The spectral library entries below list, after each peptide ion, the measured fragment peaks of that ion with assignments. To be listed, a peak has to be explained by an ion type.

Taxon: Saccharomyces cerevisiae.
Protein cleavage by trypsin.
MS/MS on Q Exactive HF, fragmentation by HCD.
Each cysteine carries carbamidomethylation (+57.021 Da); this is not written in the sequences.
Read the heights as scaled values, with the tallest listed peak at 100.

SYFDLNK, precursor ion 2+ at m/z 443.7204
84.081 52 imm K-17
86.097 100 imm L/I
87.056 18 imm N
88.040 6 imm D
101.108 4 imm K
120.081 35 imm F
129.103 40 y(1)-18
130.087 14 y(1)-17
136.076 53 imm Y
147.113 21 y(1)
223.108 89 a(2)
233.093 5 b(2)-18
244.128 8 y(2)-17
261.156 16 y(2)
374.241 5 y(3)
435.207 3 p-17^2
636.336 4 y(5)
Probability correct: 95%

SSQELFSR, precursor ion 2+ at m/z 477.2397
84.045 59 imm E-18
86.097 100 imm L/I
101.072 85 imm Q
102.056 39 imm E
112.087 17 imm R-17
120.081 100 imm F
129.113 4 imm R
147.077 48 a(2)
157.061 13 b(2)-18
158.093 18 y(1)-17
175.072 20 b(2)
175.119 75 y(1)
198.088 5 int. SQ-18
207.113 6 int. FS-28
215.140 9 int. EL-28
216.100 9 int. SQ
230.115 7 int. QE-28
233.165 5 int. LF-28
235.108 6 int. FS
240.098 12 int. QE-18
243.134 8 int. EL
245.125 24 y(2)-17
258.110 8 int. QE
261.161 4 int. LF
262.151 33 y(2)
285.121 7 b(3)-18
381.201 16 y(6)-18^2
391.213 3 y(3)-18
392.196 12 y(3)-17
409.221 51 y(3)
432.176 3 b(4)
522.304 53 y(4)
633.343 11 y(5)-18
651.347 38 y(5)
761.397 5 y(6)-18
762.379 19 y(6)-17
779.405 14 y(6)
Probability correct: 99%

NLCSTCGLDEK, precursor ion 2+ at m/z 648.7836
102.056 11 imm E
129.103 28 y(1)-18
130.087 9 y(1)-17
133.043 33 imm C(cam)
147.113 14 y(1)
200.140 100 a(2)
211.107 5 b(2)-17
228.134 41 b(2)
258.145 19 y(2)-18
276.156 18 y(2)
286.141 5 int. GLD
319.105 5 int. TCG
331.146 7 int. CGL
349.119 3 int. CST
371.139 3 b(3)-17
373.174 4 y(3)-18
388.170 5 b(3)
391.183 17 y(3)
406.141 3 int. STCG
446.171 12 int. CGLD
504.269 5 y(4)
561.289 16 y(5)
704.297 3 y(6)-17
721.317 13 y(6)
822.372 8 y(7)
909.400 13 y(8)
1069.430 11 y(9)
Probability correct: 99%